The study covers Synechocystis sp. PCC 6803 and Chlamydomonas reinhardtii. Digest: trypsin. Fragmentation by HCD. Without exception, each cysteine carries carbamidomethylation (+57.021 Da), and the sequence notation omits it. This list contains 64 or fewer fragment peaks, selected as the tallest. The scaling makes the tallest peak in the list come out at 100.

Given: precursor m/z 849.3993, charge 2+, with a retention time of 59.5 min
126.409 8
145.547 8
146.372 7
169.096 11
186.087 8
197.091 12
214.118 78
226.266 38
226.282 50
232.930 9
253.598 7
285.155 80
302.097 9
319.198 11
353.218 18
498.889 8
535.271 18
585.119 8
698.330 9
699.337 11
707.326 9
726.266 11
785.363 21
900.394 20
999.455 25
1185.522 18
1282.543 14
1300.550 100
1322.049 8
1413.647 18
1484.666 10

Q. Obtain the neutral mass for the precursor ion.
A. Taking the proton mass 1.00728 off the m/z and then multiplying by 2 gives 1696.784 Da.

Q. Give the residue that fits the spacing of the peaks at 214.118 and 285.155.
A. The peaks are 71.037 apart, matching alanine (A) with residue mass 71.037.

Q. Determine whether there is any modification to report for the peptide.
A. Yes. Modification entry: deamidation on N5.

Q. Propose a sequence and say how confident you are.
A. VNALN(+0.98)GEVDSYSETAK
Match confidence: 99%

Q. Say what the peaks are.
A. 186.087 -> int NA, 197.091 -> b2-NH3, 214.118 -> b2, 285.155 -> b3, 302.097 -> int N(+0.98)GE, 319.198 -> y3, 535.271 -> y5, 698.330 -> y6, 699.337 -> b7, 707.326 -> y13^2+, 785.363 -> y7, 900.394 -> y8, 999.455 -> y9, 1185.522 -> y11, 1282.543 -> y12-H2O, 1300.550 -> y12, 1413.647 -> y13, 1484.666 -> y14

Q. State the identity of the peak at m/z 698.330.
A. m/z 698.330 is due to y6, that is, the last 6 residues (YSETAK), charge 1+.

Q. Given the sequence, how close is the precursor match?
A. With a calculated m/z of 849.3969, the error comes to +2.9 ppm.

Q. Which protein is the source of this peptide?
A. DNA-directed RNA polymerase subunit beta'' (rpoC2, Q7PCJ6, Chlamydomonas reinhardtii), residues 735 to 750.

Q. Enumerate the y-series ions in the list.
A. y3, y5, y6, y7, y8, y9, y11, y12, y13 and y14.